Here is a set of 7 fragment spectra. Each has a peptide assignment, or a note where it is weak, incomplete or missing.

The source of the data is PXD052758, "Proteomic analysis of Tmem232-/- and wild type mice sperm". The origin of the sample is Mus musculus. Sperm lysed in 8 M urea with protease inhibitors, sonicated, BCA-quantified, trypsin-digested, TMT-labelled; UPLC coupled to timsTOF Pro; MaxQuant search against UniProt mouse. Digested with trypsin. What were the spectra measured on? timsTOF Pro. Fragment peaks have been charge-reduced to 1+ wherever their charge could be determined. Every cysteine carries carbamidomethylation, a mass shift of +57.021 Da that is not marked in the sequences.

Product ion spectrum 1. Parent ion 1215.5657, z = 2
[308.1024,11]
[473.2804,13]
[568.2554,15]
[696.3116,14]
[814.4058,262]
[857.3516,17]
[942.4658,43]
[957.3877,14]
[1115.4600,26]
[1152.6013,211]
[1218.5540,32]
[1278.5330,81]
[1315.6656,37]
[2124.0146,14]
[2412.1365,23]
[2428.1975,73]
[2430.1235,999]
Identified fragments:
2430.1235,prec
814.4058,y7
1152.6013,y10
1278.5330,b10
942.4658,y8
1315.6656,y11
1115.4600,b9
568.2554,b4
957.3877,b7
696.3116,b5
473.2804,y4
308.1024,b2
Proposed peptide: FCFLQCTSAYPLQPEDANLR (highly likely, 90%)
Calculated mass: 2429.1144 Da | Mass error: +1.0 ppm | Bonds covered: 9 of 19 | Specificity: one end was not made by the enzyme

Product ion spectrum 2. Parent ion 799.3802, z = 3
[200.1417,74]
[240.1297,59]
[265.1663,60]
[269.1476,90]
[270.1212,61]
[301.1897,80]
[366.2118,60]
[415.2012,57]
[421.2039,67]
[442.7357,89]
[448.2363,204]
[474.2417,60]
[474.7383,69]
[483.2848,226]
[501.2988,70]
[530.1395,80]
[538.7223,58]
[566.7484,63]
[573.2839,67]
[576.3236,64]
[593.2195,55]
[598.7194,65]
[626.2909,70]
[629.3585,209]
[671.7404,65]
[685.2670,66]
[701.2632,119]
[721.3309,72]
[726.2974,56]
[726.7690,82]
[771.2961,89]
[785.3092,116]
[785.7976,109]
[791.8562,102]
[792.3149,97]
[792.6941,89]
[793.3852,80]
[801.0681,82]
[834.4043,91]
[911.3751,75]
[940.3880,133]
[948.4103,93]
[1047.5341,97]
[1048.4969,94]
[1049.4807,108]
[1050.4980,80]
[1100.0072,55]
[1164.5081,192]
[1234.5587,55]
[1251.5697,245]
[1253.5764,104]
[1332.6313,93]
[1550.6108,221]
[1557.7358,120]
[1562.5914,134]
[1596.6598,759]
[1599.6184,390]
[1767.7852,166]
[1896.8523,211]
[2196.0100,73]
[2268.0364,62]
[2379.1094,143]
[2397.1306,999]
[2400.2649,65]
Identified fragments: nothing assigned
Proposed peptide: no reliable match

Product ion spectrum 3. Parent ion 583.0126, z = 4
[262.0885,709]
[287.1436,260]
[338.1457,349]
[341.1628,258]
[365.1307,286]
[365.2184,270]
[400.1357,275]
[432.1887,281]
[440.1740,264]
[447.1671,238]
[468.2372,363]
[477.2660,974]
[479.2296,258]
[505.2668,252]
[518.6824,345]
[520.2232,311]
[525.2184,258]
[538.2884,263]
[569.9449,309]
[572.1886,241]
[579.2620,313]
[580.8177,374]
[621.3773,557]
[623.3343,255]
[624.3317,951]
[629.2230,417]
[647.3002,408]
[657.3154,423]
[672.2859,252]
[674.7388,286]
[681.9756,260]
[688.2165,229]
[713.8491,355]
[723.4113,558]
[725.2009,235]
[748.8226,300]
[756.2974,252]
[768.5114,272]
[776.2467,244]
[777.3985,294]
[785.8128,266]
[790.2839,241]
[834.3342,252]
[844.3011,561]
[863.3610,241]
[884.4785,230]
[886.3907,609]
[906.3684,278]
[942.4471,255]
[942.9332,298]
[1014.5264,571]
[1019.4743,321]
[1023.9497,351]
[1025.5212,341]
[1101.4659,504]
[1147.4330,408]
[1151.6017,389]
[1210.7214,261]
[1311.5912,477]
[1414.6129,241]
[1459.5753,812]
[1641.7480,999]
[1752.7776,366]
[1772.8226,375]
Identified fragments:
1641.7480,y14
477.2660,y4
624.3317,y5
1459.5753,b13
1014.5264,y9
723.4113,y6
1311.5912,y11
647.3002,y11-H2O++
1151.6017,y10
1752.7776,y15-H2O
681.9756,y17+++
942.4471,y16++
Proposed peptide: PSTCIEGCLCHSGFVFSKDK (almost certain, 99%)
Calculated mass: 2328.0337 Da | Mass error: -5.3 ppm | Bonds covered: 10 of 19

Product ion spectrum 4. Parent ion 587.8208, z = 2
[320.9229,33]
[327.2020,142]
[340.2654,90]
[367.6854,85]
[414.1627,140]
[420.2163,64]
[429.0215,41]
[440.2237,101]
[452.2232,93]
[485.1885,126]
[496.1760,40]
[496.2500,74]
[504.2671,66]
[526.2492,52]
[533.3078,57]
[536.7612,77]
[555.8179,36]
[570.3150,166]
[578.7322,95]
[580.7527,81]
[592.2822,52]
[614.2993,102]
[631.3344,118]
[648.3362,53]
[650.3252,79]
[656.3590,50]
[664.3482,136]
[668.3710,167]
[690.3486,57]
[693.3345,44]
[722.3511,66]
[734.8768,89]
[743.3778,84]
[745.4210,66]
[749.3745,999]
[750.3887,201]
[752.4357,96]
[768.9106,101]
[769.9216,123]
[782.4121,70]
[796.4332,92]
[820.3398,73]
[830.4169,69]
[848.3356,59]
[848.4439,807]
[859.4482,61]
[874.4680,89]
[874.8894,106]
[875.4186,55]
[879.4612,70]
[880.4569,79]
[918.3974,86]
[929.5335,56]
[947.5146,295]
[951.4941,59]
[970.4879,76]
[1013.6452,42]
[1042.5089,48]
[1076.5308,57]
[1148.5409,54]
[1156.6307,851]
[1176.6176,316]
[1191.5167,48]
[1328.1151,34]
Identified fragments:
749.3745,y7
848.4439,y8
947.5146,y9
327.2020,b3
420.2163,y4
533.3078,y5
648.3362,y6
Proposed peptide: QVVVTDLSASR (almost certain, 99%)
Calculated mass: 1173.6354 Da | Mass error: -7.1 ppm | Bonds covered: 6 of 10 | Specificity: one end was not made by the enzyme

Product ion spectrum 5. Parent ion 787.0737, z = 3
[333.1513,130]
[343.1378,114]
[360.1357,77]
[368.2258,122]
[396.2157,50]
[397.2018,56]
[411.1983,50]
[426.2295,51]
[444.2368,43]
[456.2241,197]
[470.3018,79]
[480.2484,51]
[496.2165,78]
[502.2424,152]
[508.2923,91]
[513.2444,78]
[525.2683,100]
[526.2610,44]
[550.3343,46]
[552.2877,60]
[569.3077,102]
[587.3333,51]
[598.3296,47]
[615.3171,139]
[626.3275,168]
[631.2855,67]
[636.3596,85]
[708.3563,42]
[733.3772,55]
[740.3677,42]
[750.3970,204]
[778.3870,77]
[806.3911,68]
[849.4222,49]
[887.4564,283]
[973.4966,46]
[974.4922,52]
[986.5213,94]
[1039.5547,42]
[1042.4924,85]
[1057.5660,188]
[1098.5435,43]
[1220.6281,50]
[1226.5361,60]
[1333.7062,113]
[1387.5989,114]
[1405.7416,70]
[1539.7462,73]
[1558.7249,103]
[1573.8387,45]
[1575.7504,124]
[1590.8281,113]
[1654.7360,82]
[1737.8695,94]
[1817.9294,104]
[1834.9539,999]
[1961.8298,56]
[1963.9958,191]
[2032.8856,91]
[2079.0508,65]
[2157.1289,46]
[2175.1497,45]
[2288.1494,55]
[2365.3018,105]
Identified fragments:
1834.9539,y15
887.4564,y7
750.3970,y6
1963.9958,y16
1057.5660,y9
502.2424,int. PFWA
1333.7062,y11
1590.8281,y13
1817.9294,y15-NH3
525.2683,b6
986.5213,y8
1737.8695,y14
508.2923,y4
636.3596,y5
778.3870,int. PFWALY
733.3772,y6-NH3
2288.1494,y20
1220.6281,y10
973.4966,y16-H2O++
2157.1289,y18-NH3
444.2368,y7++
Proposed peptide: AGGPLEPFWALYAVHNQPHVR (almost certain, 99%)
Calculated mass: 2358.2022 Da | Mass error: -1.2 ppm | Bonds covered: 13 of 20 | Specificity: one end was not made by the enzyme

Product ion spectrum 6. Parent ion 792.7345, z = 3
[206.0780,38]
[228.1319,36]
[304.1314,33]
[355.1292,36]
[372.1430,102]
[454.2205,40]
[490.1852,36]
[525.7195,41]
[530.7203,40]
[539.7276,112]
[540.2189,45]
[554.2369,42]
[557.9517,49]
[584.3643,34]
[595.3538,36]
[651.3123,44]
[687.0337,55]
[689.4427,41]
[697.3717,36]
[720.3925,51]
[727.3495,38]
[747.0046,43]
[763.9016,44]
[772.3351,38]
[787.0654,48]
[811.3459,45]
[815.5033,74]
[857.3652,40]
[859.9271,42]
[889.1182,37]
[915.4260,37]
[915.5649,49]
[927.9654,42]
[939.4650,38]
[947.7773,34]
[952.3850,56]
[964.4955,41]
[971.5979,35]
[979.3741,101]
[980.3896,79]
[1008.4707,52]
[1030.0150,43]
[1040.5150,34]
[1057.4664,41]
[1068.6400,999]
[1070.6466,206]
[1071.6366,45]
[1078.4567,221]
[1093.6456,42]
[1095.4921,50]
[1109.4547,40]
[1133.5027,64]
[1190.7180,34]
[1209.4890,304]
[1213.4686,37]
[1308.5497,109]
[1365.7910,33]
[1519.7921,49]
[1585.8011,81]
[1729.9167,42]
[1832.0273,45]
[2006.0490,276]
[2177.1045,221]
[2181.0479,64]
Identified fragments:
1068.6400,y10
1209.4890,b11
2177.1045,y20
1078.4567,b10
1308.5497,b12
979.3741,b9
815.5033,y7
787.0654,prec-NH3+++
971.5979,y9
584.3643,y11++
Proposed peptide: AQGDPMEEVVMVPGVQNSLLLK and a sodium ion in place of a proton (+21.982 Da), position not fixed by the fragments (about even, 40%)

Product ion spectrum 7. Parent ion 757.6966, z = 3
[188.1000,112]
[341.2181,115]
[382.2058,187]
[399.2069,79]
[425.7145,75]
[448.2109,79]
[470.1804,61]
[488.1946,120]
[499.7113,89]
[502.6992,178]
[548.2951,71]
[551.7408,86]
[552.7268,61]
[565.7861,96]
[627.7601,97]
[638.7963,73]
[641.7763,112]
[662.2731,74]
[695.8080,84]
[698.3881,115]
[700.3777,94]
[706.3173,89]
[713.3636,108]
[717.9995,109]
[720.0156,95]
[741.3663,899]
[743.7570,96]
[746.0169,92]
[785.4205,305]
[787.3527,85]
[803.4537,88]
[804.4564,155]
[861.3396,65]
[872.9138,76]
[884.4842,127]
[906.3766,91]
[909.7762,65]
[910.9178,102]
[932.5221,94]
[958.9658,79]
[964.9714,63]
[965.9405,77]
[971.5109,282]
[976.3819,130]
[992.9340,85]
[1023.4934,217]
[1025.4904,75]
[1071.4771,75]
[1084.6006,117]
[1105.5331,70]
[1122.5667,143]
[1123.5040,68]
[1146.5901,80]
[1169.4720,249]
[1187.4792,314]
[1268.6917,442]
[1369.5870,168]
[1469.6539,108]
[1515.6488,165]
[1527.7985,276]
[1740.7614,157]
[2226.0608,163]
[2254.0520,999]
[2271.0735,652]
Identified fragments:
2271.0735,prec
1268.6917,y12
1187.4792,b11
785.4205,y7
971.5109,y9
1169.4720,b11-H2O
1369.5870,b13-H2O
884.4842,y8
1084.6006,y10
698.3881,y6
341.2181,y3
641.7763,b12-H2O++
1469.6539,b14-NH3
787.3527,b15++
965.9405,b18++
Proposed peptide: M[Oxidation]ET[Dehydrated]THSFGNPSISVSTQQPPK (less likely, 15%); M[Oxidation]ETT[Dehydrated]HSFGNPSISVSTQQPPK (less likely, 15%); M[Oxidation]ETTHS[Dehydrated]FGNPSISVSTQQPPK (less likely, 5%)
The doubt is over which residue is modified.